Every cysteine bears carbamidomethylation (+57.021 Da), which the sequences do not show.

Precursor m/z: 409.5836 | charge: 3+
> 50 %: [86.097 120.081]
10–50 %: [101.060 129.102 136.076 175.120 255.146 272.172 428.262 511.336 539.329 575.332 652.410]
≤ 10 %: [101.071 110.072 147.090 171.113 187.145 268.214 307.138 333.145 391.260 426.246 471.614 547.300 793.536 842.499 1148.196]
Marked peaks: {"y(1)": 175.120, "y(2)": 272.172, "y(4)": 428.262, "y(5)": 575.332, "b(4)": 426.246, "b(5)": 539.329, "b(6)": 652.410, "y(2)-NH3": 255.146, "a(5)": 511.336, "imm. L/I": 86.097, "imm. F": 120.081}
Peptide call: ARPTLLFGVPR
Chance of being right: 99%
Modified residues: none
Elemental formula: C57H95N17O13
Backbone bonds with an ion: 6 of 10
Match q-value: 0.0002
Measured neutral mass: 1225.729 Da

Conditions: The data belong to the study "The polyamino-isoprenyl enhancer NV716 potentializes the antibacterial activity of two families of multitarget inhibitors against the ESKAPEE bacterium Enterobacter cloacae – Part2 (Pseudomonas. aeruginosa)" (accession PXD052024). Species: Pseudomonas aeruginosa BWHPSA046. Recorded for this sample: strain: PAO1; material: total cell lysate; extract: streptavidin enrichment of desthiobiotin-clicked proteins. The peptides come from proteins digested with trypsin. Acquired on Q Exactive Plus. Note that fragments of known charge are reported as if singly charged.